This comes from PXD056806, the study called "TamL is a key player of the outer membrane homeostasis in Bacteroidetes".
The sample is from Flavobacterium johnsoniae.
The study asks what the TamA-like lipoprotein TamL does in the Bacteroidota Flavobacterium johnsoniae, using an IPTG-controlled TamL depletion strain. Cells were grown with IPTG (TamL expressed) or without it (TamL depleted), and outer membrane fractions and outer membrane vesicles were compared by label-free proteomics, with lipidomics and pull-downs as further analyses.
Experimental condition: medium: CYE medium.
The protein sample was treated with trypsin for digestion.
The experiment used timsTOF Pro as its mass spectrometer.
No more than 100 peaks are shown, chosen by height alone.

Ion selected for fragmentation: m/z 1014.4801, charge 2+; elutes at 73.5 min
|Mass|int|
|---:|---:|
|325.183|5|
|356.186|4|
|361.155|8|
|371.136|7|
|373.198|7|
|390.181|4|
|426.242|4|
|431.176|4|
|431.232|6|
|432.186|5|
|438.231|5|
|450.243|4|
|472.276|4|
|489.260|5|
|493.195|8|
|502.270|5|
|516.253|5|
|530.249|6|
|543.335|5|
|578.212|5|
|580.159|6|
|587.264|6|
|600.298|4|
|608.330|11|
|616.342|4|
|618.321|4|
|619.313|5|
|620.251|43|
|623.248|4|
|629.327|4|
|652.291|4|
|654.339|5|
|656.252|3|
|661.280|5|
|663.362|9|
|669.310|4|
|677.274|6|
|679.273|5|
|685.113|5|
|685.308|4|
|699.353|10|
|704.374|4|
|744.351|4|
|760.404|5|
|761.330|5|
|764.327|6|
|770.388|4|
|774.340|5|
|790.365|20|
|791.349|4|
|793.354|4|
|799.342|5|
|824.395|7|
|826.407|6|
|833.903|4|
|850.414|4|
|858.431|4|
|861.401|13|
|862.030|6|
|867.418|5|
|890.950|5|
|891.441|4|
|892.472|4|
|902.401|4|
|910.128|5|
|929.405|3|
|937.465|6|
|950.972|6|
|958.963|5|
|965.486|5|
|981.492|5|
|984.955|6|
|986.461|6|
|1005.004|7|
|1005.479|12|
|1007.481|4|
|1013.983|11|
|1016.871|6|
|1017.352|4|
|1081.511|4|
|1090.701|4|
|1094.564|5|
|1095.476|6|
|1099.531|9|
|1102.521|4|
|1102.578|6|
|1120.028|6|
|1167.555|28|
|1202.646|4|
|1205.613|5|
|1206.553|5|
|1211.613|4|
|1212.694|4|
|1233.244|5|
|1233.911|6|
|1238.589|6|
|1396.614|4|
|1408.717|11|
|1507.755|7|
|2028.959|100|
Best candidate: SC(cam)LC(cam)VGLAN(deam)ASYLENDIK
ID confidence: firm, 98%
PTMs: carbamidomethylation on C2, carbamidomethylation on C4 and deamidation on N9 | Error: +5.8 ppm | Intensity explained: 25% | Backbone bonds with an ion: 10 of 17 | Protein: Uncharacterized protein (SAMN05444388_11124, A0A1M5T826) | Position in protein: 455-472 | Species: Flavobacterium johnsoniae | Observed mass: 2026.946 Da | Residues whose order the peaks leave open: S1-C2, N9-A10, S11-L13, N15-K18
Peaks accounted for: 361.155 (b3); 489.260 (y4); 600.298 (y5-H2O); 618.321 (y5); 620.251 (b5); 677.274 (b6); 790.365 (b7); 861.401 (b8); 890.950 (y16^2); 981.492 (y8); 1005.479 (parent-H2O^2); 1167.555 (y10); 1238.589 (y11); 1408.717 (y13); 1507.755 (y14)